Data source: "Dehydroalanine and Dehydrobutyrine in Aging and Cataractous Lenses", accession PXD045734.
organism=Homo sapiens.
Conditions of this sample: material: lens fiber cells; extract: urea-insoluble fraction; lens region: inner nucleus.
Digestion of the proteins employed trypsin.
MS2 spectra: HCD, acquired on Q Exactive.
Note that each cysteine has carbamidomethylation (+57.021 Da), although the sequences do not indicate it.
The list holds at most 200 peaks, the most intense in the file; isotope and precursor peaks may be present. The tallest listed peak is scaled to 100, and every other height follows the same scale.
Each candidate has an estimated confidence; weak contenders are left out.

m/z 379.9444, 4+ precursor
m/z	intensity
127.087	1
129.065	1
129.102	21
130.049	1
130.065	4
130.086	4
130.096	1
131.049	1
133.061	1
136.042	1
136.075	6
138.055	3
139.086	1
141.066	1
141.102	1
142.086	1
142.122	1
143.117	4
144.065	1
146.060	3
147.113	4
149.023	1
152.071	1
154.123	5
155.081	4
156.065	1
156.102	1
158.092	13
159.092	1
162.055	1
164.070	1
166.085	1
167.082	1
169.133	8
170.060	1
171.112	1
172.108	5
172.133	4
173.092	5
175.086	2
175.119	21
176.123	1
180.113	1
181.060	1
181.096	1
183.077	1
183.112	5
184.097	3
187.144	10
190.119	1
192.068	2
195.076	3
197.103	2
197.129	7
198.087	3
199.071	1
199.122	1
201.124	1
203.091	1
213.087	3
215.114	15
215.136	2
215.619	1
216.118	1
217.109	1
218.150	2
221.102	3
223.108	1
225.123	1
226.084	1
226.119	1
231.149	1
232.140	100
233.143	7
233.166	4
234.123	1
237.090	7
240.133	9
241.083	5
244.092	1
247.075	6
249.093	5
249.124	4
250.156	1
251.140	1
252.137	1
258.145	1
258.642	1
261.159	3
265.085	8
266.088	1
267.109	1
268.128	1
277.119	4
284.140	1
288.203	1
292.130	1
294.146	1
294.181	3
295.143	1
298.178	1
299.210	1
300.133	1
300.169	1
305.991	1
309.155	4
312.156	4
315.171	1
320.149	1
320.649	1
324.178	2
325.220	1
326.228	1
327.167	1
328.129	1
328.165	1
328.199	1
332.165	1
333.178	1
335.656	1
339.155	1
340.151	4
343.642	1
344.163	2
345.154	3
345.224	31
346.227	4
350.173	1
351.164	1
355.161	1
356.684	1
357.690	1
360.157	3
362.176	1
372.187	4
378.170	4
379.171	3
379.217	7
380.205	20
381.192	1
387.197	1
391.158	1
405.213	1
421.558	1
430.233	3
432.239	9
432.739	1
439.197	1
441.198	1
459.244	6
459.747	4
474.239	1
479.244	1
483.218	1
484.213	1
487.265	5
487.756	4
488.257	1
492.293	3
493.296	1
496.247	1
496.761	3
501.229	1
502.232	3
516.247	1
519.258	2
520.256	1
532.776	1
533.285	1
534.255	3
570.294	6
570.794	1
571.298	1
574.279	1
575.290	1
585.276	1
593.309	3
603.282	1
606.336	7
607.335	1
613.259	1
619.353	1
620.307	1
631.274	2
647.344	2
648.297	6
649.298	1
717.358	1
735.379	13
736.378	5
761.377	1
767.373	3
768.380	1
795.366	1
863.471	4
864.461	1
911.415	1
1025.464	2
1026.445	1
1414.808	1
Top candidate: M(+31.99)TIFEKENFIGR
Estimated confidence: probable, 85%
Other candidates: -
Modifications: dioxidation on M1
Elemental formula: C67H105N17O21S
Monoisotopic mass: 1515.7392 Da
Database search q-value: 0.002
Organism: Homo sapiens
Neutral mass: 1515.748 Da
Residues the ladder does not order: M1-T2
Peaks accounted for: 175.119 y1, 232.140 y2, 345.224 y3, 492.293 y4, 606.336 y5, 735.379 y6, 863.471 y7, 432.239 y7²⁺, 496.761 y8²⁺, 570.294 y9²⁺, 265.085 b2, 378.170 b3, 911.415 b7, 1025.464 b8, 158.092 y1-NH3, 215.114 y2-NH3, 328.199 y3-NH3, 487.756 y8-H2O²⁺, 247.075 b2-H2O, 360.157 b3-H2O, 136.042 a1, 237.090 a2, 350.173 a3, 143.117 internal-IG-CO, 171.112 internal-IG, 226.084 internal-EN-H2O, 233.166 internal-IF-CO, 240.133 internal-EK-H2O, 244.092 internal-EN, 249.124 internal-FE-CO, 258.145 internal-EK, 261.159 internal-IF, 277.119 internal-FE, 372.187 internal-KEN, 391.158 internal-ENF, 405.213 internal-FEK, 501.229 internal-EKEN, 519.258 internal-KENF, 534.255 internal-FEKE, 176.123 y1 iso1, 216.118 y2-NH3 iso1, 233.143 y2 iso1, 266.088 b2 iso1, 346.227 y3 iso1, 432.739 y7²⁺ iso1, 488.257 y8-H2O²⁺ iso1, 493.296 y4 iso1, 570.794 y9²⁺ iso1, 571.298 y9²⁺ iso2, 607.335 y5 iso1, 736.378 y6 iso1